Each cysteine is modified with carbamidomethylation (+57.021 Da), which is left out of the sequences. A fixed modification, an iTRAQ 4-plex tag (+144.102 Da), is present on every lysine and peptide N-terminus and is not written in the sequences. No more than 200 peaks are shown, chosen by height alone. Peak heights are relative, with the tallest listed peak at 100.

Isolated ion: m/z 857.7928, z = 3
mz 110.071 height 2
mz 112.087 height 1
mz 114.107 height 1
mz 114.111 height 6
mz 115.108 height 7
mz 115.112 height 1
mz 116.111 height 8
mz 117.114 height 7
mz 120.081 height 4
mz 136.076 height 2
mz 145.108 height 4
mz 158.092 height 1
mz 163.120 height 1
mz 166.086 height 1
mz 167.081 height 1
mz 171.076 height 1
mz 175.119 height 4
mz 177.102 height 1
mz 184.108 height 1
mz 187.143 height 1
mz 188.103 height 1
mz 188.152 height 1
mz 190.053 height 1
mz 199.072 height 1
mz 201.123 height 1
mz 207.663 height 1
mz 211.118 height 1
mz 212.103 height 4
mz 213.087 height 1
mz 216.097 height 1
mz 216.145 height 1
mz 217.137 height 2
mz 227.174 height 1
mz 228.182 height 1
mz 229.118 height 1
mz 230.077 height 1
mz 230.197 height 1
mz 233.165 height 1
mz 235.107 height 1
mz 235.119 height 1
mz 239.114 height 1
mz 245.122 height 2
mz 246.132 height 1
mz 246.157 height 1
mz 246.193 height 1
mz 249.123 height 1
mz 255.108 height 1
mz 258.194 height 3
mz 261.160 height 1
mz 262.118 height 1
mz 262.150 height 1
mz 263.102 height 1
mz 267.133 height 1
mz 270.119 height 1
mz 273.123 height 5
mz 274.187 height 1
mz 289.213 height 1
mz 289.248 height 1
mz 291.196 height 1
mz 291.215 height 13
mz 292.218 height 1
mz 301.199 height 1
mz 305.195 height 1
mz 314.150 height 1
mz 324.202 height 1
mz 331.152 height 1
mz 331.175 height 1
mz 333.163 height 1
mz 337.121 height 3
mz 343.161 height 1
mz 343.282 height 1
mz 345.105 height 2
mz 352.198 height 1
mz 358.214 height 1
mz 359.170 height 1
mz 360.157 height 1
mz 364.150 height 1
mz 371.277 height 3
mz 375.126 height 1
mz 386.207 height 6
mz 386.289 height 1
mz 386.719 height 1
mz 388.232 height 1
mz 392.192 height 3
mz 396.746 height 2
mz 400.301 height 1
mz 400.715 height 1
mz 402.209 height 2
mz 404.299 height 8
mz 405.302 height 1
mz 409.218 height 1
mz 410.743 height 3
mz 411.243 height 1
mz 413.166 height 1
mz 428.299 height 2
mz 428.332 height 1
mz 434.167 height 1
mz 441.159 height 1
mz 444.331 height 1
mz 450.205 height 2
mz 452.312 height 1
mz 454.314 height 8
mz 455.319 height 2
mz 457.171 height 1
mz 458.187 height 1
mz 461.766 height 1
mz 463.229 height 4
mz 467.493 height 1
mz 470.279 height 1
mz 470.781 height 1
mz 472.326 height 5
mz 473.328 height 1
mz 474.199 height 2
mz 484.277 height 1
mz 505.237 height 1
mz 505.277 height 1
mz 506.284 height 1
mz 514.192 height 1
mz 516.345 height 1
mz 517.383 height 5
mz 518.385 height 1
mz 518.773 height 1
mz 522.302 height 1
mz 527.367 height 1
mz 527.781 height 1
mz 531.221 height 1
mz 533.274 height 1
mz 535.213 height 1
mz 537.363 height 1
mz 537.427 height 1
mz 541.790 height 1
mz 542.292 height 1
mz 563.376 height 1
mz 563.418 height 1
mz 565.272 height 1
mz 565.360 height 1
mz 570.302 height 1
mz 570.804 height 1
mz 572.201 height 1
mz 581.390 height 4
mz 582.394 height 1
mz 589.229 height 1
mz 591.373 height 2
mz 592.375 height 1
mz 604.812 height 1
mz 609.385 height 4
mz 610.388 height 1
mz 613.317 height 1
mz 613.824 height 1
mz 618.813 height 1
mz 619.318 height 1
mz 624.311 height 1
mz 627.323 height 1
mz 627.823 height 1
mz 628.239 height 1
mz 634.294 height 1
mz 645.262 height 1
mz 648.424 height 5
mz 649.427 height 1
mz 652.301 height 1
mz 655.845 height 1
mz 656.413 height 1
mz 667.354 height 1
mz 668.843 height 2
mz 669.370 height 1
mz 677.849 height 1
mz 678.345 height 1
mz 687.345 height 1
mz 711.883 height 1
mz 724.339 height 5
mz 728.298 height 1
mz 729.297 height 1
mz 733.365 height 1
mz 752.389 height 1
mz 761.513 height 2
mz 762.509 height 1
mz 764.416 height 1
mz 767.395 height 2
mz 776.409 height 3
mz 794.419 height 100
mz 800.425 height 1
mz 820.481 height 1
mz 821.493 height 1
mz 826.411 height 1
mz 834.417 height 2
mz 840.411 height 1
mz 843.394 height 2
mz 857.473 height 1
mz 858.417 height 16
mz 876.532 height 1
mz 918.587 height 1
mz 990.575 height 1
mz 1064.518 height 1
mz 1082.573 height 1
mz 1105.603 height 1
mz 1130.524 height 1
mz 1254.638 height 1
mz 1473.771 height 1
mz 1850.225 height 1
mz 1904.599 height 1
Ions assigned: 794.419 y13-NH3++; 291.215 y1; 116.111 tag reporter; 404.299 y2; 454.314 b3-H2O; 117.114 tag reporter; 115.108 tag reporter; 114.111 tag reporter; 472.326 b3; 648.424 y4; 517.383 y3; 120.081 imm(F); 581.390 a4; 212.103 int. PN; 145.108 intact tag; 609.385 b4; 371.277 b2; 258.194 b1; 410.743 b6++; 474.199 int. NDIM; 110.071 imm(H); 668.843 b11-NH3++; 591.373 b4-H2O; 345.105 int. DND; 761.513 y5; 455.319 b3-H2O isotope; 458.187 int. LDND; 358.214 int. IML; 305.195 b4++; 649.427 y4 isotope; 484.277 b7++; 1105.603 y8; 343.161 int. LDN; 411.243 b6++ isotope; 405.302 y2 isotope; 990.575 y7; 292.218 y1 isotope; 216.097 int. NT; 359.170 int. PNF; 582.394 a4 isotope; 201.123 int. LD-CO; 230.077 int. DN; 184.108 int. PN-CO; 262.118 int. NF; 274.187 y1-NH3; 230.197 a1; 211.118 int. TH-CO; 876.532 y6; 352.198 int. ITH; 518.385 y3 isotope; 115.112 tag reporter; 229.118 int. LD; 820.481 b6; 239.114 int. TH; 592.375 b4-H2O isotope; 473.328 b3 isotope; 360.157 int. DIM; 610.388 b4 isotope; 386.289 y2-H2O; 444.331 a3; 1473.771 y12-NH3; 114.107 tag reporter; 343.282 a2; 235.119 int. HP; 188.103 int. NT-CO; 227.174 int. LI
Proposed peptides:
1. IITHPNFNGNTLDNDIMLIK, probable, 90%
Protein match: Trypsin (P00761) | Species: Sus scrofa | Precursor neutral mass: 2570.357 Da | Stretches of unproven order: P5-N6, N8-L12

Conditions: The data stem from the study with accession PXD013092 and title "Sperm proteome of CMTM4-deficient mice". The sample was taken from Mus musculus. The sample: material: sperm; itraq mix: Cmtm4 knockout and wild type. Enzyme: trypsin. Instrument of acquisition: Q Exactive.